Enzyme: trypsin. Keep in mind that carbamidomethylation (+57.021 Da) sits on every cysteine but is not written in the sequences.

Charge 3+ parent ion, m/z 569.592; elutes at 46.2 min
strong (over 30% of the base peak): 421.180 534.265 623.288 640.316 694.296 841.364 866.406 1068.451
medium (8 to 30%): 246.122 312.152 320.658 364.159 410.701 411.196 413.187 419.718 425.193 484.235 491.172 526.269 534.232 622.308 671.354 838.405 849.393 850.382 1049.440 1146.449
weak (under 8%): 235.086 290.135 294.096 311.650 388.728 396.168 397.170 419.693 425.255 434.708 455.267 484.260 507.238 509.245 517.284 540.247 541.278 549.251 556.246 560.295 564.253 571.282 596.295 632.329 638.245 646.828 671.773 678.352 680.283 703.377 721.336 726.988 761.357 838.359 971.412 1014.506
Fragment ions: 694.296 is y6, 640.316 is b5, 841.364 is y7, 534.265 is y5, 623.288 is b5-NH3, 421.180 is y4, 866.406 is b7, 1049.440 is y9-H2O, 364.159 is y3, 838.405 is a7, 320.658 is b5^2+, 526.269 is b4, 622.308 is b5-H2O, 425.193 is b7-NH3^2+, 413.187 is b3, 534.232 is y9^2+, 312.152 is b5-NH3^2+, 849.393 is b7-NH3, 507.238 is b8^2+, 509.245 is b4-NH3, 396.168 is b3-NH3, 311.650 is b5-H2O^2+
Interpretation: QFHINPEFCIGCGK
Assignment confidence: confident, 99%
Modifications: only the fixed ones
Formula: C75H111N21O21S2
Bonds covered: 8 of 13
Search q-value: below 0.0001
Measured neutral mass: 1705.754 Da